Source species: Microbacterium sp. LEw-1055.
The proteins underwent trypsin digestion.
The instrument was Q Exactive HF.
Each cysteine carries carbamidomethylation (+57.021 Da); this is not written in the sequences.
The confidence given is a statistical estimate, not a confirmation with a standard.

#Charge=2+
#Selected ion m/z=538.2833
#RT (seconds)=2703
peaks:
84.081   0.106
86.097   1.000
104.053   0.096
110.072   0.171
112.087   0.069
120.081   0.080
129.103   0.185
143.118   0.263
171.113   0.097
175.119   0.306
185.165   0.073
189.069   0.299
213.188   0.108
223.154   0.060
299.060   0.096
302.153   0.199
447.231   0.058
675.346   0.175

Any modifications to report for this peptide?
No reportable modification.

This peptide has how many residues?
A total of 10 residues.

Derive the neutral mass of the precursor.
1074.552 Da, calculated as (m/z − 1.00728) × 2.

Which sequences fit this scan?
{"MGLVEVSANR": "99%"}

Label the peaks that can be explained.
86.097: imm(L/I), 104.053: imm(M), 112.087: imm(R-NH3), 143.118: int(GL-CO), 171.113: int(GL), 175.119: y1, 189.069: b2, 302.153: b3, 447.231: y4, 675.346: y6

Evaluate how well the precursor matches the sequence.
Compared with the calculated m/z (538.2819), the error amounts to +2.7 ppm.

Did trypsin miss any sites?
No missed cleavages.

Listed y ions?
y1, y4 and y6.

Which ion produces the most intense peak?
The ion imm(L/I) gives the peak at m/z 86.097; it corresponds to the immonium ion of leucine or isoleucine.